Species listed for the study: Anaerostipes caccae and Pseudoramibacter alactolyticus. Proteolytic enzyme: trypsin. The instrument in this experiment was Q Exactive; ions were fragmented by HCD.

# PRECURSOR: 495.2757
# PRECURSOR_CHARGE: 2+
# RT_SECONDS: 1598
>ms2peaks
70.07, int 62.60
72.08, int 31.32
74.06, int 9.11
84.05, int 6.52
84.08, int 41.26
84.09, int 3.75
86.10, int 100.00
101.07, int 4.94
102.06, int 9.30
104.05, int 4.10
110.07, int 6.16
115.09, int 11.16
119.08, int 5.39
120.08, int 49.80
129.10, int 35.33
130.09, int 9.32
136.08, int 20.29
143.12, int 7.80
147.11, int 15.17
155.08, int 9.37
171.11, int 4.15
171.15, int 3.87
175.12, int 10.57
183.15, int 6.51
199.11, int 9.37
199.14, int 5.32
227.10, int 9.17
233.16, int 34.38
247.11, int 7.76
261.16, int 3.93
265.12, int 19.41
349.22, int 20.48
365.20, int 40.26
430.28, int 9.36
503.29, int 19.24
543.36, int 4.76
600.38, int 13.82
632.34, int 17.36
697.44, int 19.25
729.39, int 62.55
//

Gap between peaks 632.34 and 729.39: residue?
A difference of 97.05 is observed; it matches proline (P), residue mass 97.05.

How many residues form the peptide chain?
Residues: 8.

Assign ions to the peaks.
70.07,P immonium
74.06,T immonium
84.05,E-H2O immonium
86.10,L/I immonium
102.06,E immonium
120.08,F immonium
175.12,y1
199.11,int(PE-CO)
227.10,int(PE)
233.16,a2
261.16,b2
365.20,y6++
503.29,y4
632.34,y5
729.39,y6

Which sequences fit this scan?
{"LFPENITR": "95%"}